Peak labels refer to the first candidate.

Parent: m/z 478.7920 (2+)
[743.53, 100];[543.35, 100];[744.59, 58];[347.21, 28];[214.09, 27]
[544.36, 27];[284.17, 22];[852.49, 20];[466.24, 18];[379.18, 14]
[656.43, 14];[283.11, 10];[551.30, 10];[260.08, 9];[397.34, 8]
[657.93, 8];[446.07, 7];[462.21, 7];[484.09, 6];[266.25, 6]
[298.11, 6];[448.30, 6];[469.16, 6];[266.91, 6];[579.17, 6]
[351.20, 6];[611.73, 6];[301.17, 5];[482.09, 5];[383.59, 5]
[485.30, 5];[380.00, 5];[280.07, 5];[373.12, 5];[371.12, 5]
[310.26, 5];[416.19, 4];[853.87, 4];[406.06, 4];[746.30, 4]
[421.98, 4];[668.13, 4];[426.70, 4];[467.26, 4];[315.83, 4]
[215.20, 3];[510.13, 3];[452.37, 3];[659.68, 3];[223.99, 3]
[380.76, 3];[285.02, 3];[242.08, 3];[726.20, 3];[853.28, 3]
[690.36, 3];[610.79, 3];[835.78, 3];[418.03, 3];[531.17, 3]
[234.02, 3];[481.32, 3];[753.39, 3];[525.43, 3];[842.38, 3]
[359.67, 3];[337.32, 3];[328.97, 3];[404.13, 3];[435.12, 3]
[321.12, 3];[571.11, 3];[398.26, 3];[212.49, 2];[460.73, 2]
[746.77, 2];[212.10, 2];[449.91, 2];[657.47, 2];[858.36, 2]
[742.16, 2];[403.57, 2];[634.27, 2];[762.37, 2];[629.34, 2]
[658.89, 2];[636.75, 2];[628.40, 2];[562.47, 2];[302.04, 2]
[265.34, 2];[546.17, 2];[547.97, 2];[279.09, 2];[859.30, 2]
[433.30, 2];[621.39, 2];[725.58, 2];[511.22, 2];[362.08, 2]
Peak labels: y2 260.08; y3 347.21; y5 543.35; y6 656.43; y7 743.53; b2 214.09; b3 301.17; b3-H2O 283.11; b3-NH3 284.17; y5 13C 544.36; y6 13C 657.47; y7 13C 744.59
Call: NVSLPVSLK
Conf.: 0.99
Chemical formula: C43H77N11O13; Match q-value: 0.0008; Peptide ends: one end was not made by the enzyme; Order not shown by the fragments: N1-V2, P5-V6, L8-K9

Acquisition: Sample origin: Arabidopsis thaliana. Conditions of this sample: genotype: DCS5 overexpression (YFP tag); treatment: immunoprecipitation bait DCS5 (YFP tag). Enzyme: trypsin. Spectra were acquired by HCD fragmentation; the instrument was Orbitrap Fusion. Fragments were measured at unit resolution, so match them within 0.5 m/z.